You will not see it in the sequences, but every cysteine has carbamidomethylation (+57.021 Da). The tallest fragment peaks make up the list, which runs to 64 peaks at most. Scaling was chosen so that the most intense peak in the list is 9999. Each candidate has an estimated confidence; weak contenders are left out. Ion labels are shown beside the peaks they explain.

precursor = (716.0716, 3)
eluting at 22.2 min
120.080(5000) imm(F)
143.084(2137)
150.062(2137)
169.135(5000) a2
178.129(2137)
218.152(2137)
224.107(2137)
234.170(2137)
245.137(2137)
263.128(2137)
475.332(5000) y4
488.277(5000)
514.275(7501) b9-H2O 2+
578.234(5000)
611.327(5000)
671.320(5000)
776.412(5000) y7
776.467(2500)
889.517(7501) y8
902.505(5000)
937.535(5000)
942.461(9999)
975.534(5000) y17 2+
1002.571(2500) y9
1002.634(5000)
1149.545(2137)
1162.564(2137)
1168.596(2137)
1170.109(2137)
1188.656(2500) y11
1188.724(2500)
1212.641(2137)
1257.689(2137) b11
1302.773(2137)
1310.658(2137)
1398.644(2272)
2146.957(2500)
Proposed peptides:
  VPFVQHHLSVLLGEDKLSK, 90%
PTMs: none | Formula: C99H160N26O27 | Theoretical neutral mass: 2145.1946 Da | Precursor mass error: -0.8 ppm | Intensity explained: 35% | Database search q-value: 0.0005 | Measured neutral mass: 2145.193 Da

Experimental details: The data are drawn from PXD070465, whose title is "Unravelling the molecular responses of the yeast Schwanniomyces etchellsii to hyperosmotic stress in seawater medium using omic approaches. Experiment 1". Experimental condition: organism: Schwanniomyces etchellsii; strain: CECT 11406; material: yeast cells. The proteins underwent trypsin digestion. The measurements were made on TripleTOF 6600+.